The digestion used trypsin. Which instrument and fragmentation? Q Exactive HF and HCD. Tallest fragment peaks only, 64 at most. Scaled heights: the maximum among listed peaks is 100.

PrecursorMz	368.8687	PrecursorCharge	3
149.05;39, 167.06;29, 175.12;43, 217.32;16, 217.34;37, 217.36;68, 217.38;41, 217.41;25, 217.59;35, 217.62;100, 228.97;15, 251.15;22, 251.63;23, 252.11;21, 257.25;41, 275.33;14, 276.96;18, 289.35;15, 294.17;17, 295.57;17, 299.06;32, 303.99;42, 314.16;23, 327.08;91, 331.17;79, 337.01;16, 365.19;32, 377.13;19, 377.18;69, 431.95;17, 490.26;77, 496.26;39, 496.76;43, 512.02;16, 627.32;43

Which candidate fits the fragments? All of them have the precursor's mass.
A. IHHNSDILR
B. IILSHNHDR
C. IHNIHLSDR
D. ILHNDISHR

Best fit: C
Number of matched b and y ions: 4 for A, 2 for B, 8 for C and 4 for D.

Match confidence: 99%
Assignments: y1+ (175.12) | b2+ (251.15) | y5++ (314.16) | y8+++ (331.17) | b3+ (365.19) | y3+ (377.18) | y4+ (490.26) | y8++ (496.26) | y8++ iso1 (496.76) | y5+ (627.32)